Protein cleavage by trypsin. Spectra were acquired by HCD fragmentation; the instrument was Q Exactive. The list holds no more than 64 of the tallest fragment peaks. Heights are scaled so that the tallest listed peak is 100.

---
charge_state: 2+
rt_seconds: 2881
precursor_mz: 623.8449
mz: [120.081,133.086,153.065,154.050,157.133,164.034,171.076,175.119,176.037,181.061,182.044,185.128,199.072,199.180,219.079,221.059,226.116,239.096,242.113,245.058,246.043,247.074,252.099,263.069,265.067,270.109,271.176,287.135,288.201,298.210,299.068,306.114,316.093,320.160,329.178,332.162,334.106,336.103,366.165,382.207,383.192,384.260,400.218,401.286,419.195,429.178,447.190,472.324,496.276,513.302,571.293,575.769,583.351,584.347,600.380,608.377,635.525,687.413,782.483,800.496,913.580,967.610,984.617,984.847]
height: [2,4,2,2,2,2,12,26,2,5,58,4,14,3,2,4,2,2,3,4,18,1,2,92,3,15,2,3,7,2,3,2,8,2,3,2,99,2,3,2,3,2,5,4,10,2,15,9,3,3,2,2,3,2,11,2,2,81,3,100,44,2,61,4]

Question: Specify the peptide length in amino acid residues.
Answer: It contains 11 residues.

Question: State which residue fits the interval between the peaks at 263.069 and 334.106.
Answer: The observed gap, 71.037, agrees with the residue mass of alanine (A), 71.037.

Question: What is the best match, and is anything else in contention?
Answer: DM[Oxidation]ALLSQALIR
Assignment confidence: very strong, 99%

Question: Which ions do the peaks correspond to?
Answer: 800.496 is y7, 334.106 is b3, 263.069 is b2, 687.413 is y6, 984.617 is y9, 913.580 is y8, 175.119 is y1, 270.109 is b3-CH4SO, 447.190 is b4, 199.072 is b2-CH4SO, 600.380 is y5, 419.195 is a4, 472.324 is y4, 316.093 is b3-H2O, 288.201 is y2, 400.218 is LSQA internal, 245.058 is b2-H2O, 401.286 is y3, 185.128 is AL internal, 782.483 is y7-H2O, 287.135 is SQA internal, 583.351 is y5-NH3, 496.276 is b5-CH4SO, 383.192 is b4-CH4SO, 329.178 is LSQ internal, 157.133 is AL-CO internal, 271.176 is y2-NH3, 429.178 is b4-H2O, 298.210 is ALL internal, 384.260 is y3-NH3, 219.079 is M[Oxidation]A internal, 332.162 is M[Oxidation]AL internal, 306.114 is a3